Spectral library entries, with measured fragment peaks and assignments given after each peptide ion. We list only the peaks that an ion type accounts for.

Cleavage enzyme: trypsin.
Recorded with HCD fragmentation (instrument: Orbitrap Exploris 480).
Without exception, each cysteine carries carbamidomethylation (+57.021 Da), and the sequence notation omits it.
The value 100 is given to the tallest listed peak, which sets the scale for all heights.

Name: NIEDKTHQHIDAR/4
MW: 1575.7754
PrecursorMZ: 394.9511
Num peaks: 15
102.055 28 imm(E)
110.072 50 imm(H)
200.140 73 a2
246.156 86 y2
306.168 16 y5++
361.185 44 y3
407.546 15 y10+++
438.726 19 y7++
444.554 100 b11+++
450.556 25 y11+++
474.269 31 y4
489.249 19 y8++
610.811 14 y10++
611.324 29 y5
675.332 19 y11++
Probability: 0.99

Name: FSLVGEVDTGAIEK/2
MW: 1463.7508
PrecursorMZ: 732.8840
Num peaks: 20
102.055 8 imm(E)
120.081 26 imm(F)
129.102 23 y1-H2O
147.113 7 y1
173.129 7 internal SL-CO
201.123 7 internal SL
207.113 8 a2
217.099 10 b2-H2O
235.107 15 b2
242.151 7 internal GAI
330.182 44 b3-H2O
348.192 16 b3
618.350 13 y6
715.364 9 y7-H2O
723.871 11 p-H2O++
832.443 21 y8
961.483 16 y9
1018.506 100 y10
1117.574 32 y11
1230.659 7 y12
Probability: 0.99

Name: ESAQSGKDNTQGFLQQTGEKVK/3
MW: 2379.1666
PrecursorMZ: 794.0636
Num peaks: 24
101.071 39 imm(Q)
102.055 26 a1
120.081 39 imm(F)
129.103 74 y1-H2O
147.113 35 y1
217.082 17 b2
287.136 19 internal SAQ
515.800 20 y9++
560.344 17 y5
617.844 19 y11++
661.389 30 y6
722.038 17 y20+++
751.052 18 y21+++
772.418 19 y7-NH3
788.064 100 p-H2O+++
789.444 48 y7
846.932 25 y15++
900.488 25 y8-NH3
939.491 27 y17++
983.007 53 y18++
1030.593 49 y9
1038.531 17 y19-NH3++
1082.562 19 y20++
1234.685 39 y11
Probability: 0.99